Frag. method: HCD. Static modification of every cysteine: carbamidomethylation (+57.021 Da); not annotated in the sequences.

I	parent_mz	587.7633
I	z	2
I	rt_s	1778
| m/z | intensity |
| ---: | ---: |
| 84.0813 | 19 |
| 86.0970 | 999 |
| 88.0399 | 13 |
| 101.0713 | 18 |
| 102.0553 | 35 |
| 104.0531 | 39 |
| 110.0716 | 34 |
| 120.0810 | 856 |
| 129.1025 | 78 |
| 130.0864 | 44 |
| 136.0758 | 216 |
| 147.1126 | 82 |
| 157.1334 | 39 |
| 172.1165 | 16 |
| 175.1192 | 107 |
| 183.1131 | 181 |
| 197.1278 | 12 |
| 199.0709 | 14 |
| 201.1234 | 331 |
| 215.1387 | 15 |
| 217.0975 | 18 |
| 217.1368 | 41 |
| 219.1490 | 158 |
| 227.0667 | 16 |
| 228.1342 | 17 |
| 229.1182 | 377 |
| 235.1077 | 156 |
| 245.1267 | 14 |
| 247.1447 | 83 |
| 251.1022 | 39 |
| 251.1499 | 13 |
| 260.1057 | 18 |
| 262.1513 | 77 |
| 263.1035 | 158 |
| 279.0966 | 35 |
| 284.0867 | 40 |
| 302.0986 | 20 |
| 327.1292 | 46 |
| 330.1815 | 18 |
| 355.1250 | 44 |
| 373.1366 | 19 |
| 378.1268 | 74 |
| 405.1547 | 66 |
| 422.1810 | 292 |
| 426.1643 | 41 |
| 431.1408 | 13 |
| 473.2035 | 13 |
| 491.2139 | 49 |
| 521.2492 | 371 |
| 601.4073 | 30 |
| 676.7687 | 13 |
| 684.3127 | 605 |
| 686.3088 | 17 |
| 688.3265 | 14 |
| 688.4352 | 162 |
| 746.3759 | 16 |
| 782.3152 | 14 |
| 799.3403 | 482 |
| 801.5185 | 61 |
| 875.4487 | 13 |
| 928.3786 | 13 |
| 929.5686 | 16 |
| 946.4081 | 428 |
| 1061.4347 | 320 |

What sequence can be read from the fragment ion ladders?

For the precursor at m/z 587.7633 in charge state 2+, the neutral mass is 1173.512 Da.

Reading from the C-terminal end, the y series starts at water plus a proton (19.018):
y1 175.1192: +156.1014 = R
y2 262.1513: +87.0321 = S
y3 422.1810: +160.0297 = C(+57.02)
y4 521.2492: +99.0682 = V
y5 684.3127: +163.0635 = Y
y6 799.3403: +115.0276 = D
y7 946.4081: +147.0678 = F
y8 1061.4347: +115.0266 = D
Whole peptide (MH+) minus the last y ion: 113.08 = L/I

b ions in order from the N-terminus, measured from a proton (1.007):
b2 229.1182: +228.1109 = a gap consistent with D + L/I, or E + V, or M + P
b4 491.2139: +262.0957 = a gap consistent with D + F, or M + M

Match = LDFDYVCSR, mass (calc.) = 1173.512 Da. These steps cannot tell L from I.

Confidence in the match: high, 99%
Fragment ions: 175.1192 [y1], 262.1513 [y2], 422.1810 [y3], 521.2492 [y4], 684.3127 [y5], 799.3403 [y6], 946.4081 [y7], 1061.4347 [y8], 229.1182 [b2], 491.2139 [b4], 245.1267 [y2-NH3], 405.1547 [y3-NH3], 782.3152 [y6-NH3], 473.2035 [b4-H2O], 201.1234 [a2], 235.1077 [internal DF-CO], 251.1022 [internal DY-CO], 260.1057 [internal VC], 263.1035 [internal DF], 279.0966 [internal DY], 378.1268 [internal DFD], 426.1643 [internal FDY], 86.0970 [L/I immonium], 88.0399 [D immonium], 120.0810 [F immonium], 136.0758 [Y immonium]